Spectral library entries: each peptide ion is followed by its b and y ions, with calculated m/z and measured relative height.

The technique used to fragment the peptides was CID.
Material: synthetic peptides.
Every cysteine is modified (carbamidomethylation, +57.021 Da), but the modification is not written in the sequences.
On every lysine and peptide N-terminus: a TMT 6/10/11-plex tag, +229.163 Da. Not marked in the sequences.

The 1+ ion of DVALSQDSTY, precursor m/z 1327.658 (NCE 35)
444.266;0.110 <b2>
515.303;0.260 <b3>
628.387;0.340 <b4>
715.419;0.160 <b5>
843.477;0.150 <b6>
958.504;1.000 <b7>
983.468;0.020 <y9>
1045.536;0.250 <b8>
1146.584;0.310 <b9>

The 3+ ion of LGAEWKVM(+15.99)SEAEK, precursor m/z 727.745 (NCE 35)
376.276;0.154 <y1>
572.350;0.154 <b6 2+>
576.355;0.154 <y3>
600.355;0.154 <b4>
621.884;0.231 <b7 2+>
695.402;1.000 <b8 2+>
705.398;0.308 <y4>
791.439;0.154 <y9 2+>
792.430;0.077 <y5>
803.439;0.077 <b10 2+>
903.479;0.077 <b12 2+>
919.990;0.154 <y12 2+>

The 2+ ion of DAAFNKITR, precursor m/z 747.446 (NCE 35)
345.197;0.110 <b1>
389.251;0.020 <y3>
416.234;0.050 <b2>
487.271;0.050 <b3>
504.314;0.010 <y6 2+>
539.832;0.020 <y7 2+>
553.324;0.060 <b6 2+>
575.351;1.000 <y8 2+>
609.866;0.060 <b7 2+>
634.340;0.040 <b4>
660.390;0.090 <b8 2+>
860.552;0.040 <y5>
1007.620;0.060 <y6>
1078.657;0.060 <y7>
1105.641;0.020 <b6>
1149.694;0.130 <y8>
1218.725;0.020 <b7>
1319.772;0.060 <b8>

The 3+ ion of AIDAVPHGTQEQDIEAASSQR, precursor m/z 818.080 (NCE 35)
301.207;0.062 <b1>
374.683;0.021 <y7 2+>
390.210;0.031 <y3>
414.291;0.031 <b2>
431.225;0.021 <y8 2+>
467.271;0.103 <b7 2+>
477.242;0.113 <y4>
495.782;0.052 <b8 2+>
529.318;0.330 <b3>
546.306;0.093 <b9 2+>
548.279;0.093 <y5>
552.768;0.021 <y10 2+>
600.355;0.351 <b4>
610.335;0.082 <b10 2+>
617.289;0.072 <y11 2+>
619.316;0.206 <y6>
674.857;0.217 <b11 2+>
681.318;0.062 <y12 2+>
699.424;0.804 <b5>
731.842;0.072 <y13 2+>
738.886;0.165 <b12 2+>
748.358;0.309 <y7>
760.353;0.196 <y14 2+>
796.477;1.000 <b6>
828.882;0.031 <y15 2+>
852.941;0.165 <b14 2+>
861.442;0.247 <y8>
877.409;0.485 <y16 2+>
917.463;0.289 <b15 2+>
926.943;0.247 <y17 2+>
933.536;0.165 <b7>
952.981;0.206 <b16 2+>
962.461;0.217 <y18 2+>
976.469;0.186 <y9>
988.500;0.144 <b17 2+>
990.557;0.155 <b8>
1019.975;0.021 <y19 2+>
1032.016;0.124 <b18 2+>
1075.532;0.021 <b19 2+>
1076.517;0.031 <y20 2+>
1091.605;0.031 <b9>
1104.528;0.433 <y10>
1139.561;0.093 <b20 2+>
1219.663;0.010 <b10>
1233.571;0.144 <y11>
1348.706;0.021 <b11>
1361.629;0.052 <y12>
1462.677;0.072 <y13>
1476.764;0.052 <b12>
1519.698;0.134 <y14>
1656.757;0.021 <y15>
1753.810;0.021 <y16>

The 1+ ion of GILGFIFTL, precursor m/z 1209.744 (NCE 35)
400.276;0.100 <b2>
513.360;0.180 <b3>
570.381;0.310 <b4>
717.450;0.890 <b5>
810.476;0.010 <y7>
830.534;1.000 <b6>
977.602;0.800 <b7>
1078.650;0.680 <b8>

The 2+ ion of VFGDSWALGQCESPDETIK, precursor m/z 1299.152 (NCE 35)
376.276;0.200 <y1>
476.307;0.110 <b2>
489.360;0.160 <y2>
533.328;0.060 <b3>
590.407;0.190 <y3>
648.355;1.000 <b4>
718.350;0.060 <y10 2+>
719.450;0.580 <y4>
735.387;0.250 <b5>
746.861;0.010 <y11 2+>
803.403;0.230 <y12 2+>
834.477;0.060 <y5>
838.922;0.010 <y13 2+>
921.467;0.410 <b6>
931.530;0.530 <y6>
975.477;0.040 <y15 2+>
992.504;0.830 <b7>
1018.562;0.480 <y7>
1061.502;0.010 <y17 2+>
1105.588;0.740 <b8>
1135.036;0.040 <y18 2+>
1147.604;0.130 <y8>
1162.609;0.190 <b9>
1307.635;0.140 <y9>
1435.694;0.070 <y10>
1450.699;0.090 <b11>
1492.715;0.770 <y11>
1579.741;0.290 <b12>
1605.799;0.360 <y12>
1666.773;0.250 <b13>
1676.836;0.300 <y13>
1763.826;0.010 <b14>
1862.916;0.100 <y14>
1878.853;0.260 <b15>
1949.948;0.450 <y15>

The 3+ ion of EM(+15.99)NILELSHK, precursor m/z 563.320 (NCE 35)
257.171;0.417 <y2 2+>
300.687;0.333 <y3 2+>
357.229;0.333 <y4 2+>
376.276;0.750 <y1>
421.750;0.167 <y5 2+>
513.335;1.000 <y2>
534.834;0.083 <y7 2+>
600.367;0.667 <y3>
620.291;0.167 <b3>
656.842;0.083 <b9 2+>
713.451;0.167 <y4>
733.375;0.417 <b4>
842.493;0.167 <y5>
846.459;0.167 <b5>
975.502;0.333 <b6>
1175.618;0.083 <b8>

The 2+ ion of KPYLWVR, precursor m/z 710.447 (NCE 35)
274.187;0.020 <y2>
460.267;0.060 <y3>
480.818;0.340 <b4 2+>
573.351;0.590 <y4>
587.428;0.780 <b1>
623.392;0.620 <b6 2+>
684.481;0.030 <b2>
736.414;0.020 <y5>
833.467;1.000 <y6>
847.544;0.060 <b3>
960.628;0.150 <b4>
1146.708;0.190 <b5>
1245.776;0.280 <b6>

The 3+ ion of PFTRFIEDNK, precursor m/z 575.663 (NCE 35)
366.224;0.070 <b4 2+>
376.276;0.060 <y1>
439.758;0.030 <b5 2+>
474.291;0.050 <b2>
490.319;0.480 <y2>
496.300;0.040 <b6 2+>
560.821;0.160 <b7 2+>
605.346;0.130 <y3>
618.335;1.000 <b8 2+>
626.348;0.020 <y8 2+>
675.356;0.080 <b9 2+>
699.883;0.030 <y9 2+>
734.388;0.110 <y4>
847.472;0.030 <y5>
994.541;0.050 <y6>
1235.662;0.020 <b8>

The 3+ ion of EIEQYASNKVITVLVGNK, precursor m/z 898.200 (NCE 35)
359.213;0.122 <b1>
376.276;0.195 <y1>
429.784;0.024 <y6 2+>
472.297;0.098 <b2>
490.319;0.122 <y2>
547.340;0.439 <y3>
586.384;0.049 <y9 2+>
601.339;0.146 <b3>
646.409;0.317 <y4>
729.398;0.171 <b4>
759.493;0.390 <y5>
761.419;0.610 <b9 2+>
765.013;0.122 <y10 2+>
810.953;0.829 <b10 2+>
822.035;0.122 <y11 2+>
858.561;0.293 <y6>
865.551;0.463 <y12 2+>
867.496;1.000 <b11 2+>
918.019;0.415 <b12 2+>
959.609;0.463 <y7>
963.498;0.122 <b6>
967.554;0.463 <b13 2+>
982.601;0.146 <y14 2+>
1024.096;0.878 <b14 2+>
1046.630;0.146 <y15 2+>
1050.531;0.049 <b7>
1072.693;0.244 <y8>
1073.630;0.512 <b15 2+>
1102.141;0.146 <b16 2+>
1111.151;0.098 <y16 2+>
1159.162;0.098 <b17 2+>
1164.573;0.073 <b8>
1167.693;0.244 <y17 2+>
1171.761;0.122 <y9>
1620.900;0.024 <b10>

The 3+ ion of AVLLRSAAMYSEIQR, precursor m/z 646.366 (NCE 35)
273.156;0.032 <y4 2+>
301.207;0.065 <b1>
303.178;0.016 <y2>
391.776;0.097 <b5 2+>
400.276;0.113 <b2>
416.262;0.210 <y3>
435.292;0.048 <b6 2+>
463.724;0.032 <y7 2+>
470.811;0.032 <b7 2+>
499.242;0.016 <y8 2+>
506.329;0.081 <b8 2+>
513.360;0.194 <b3>
545.304;0.065 <y4>
571.849;0.113 <b9 2+>
578.277;0.016 <y10 2+>
626.444;0.194 <b4>
632.336;0.258 <y5>
653.381;0.113 <b10 2+>
656.327;0.032 <y11 2+>
696.897;0.177 <b11 2+>
712.869;0.016 <y12 2+>
761.418;1.000 <b12 2+>
769.411;0.065 <y13 2+>
782.545;0.032 <b5>
795.400;0.210 <y6>
817.961;0.258 <b13 2+>
818.946;0.210 <y14 2+>
881.990;0.226 <b14 2+>
926.440;0.113 <y7>
997.477;0.097 <y8>
1011.651;0.016 <b8>
1068.514;0.065 <y9>
1142.692;0.016 <b9>
1155.546;0.113 <y10>
1521.830;0.016 <b12>

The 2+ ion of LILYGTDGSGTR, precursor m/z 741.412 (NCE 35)
343.254;0.360 <b1>
456.338;0.410 <b2>
457.204;0.070 <y9 2+>
477.242;1.000 <y5>
569.422;0.410 <b3>
570.288;0.090 <y11 2+>
592.269;0.030 <y6>
693.316;0.040 <y7>
750.338;0.190 <y8>
789.507;0.080 <b5>
890.555;0.060 <b6>
913.401;0.350 <y9>
1005.582;0.760 <b7>
1026.485;0.380 <y10>
1062.603;0.030 <b8>
1139.569;0.340 <y11>
1149.635;0.050 <b9>
1206.657;0.020 <b10>
1307.704;0.040 <b11>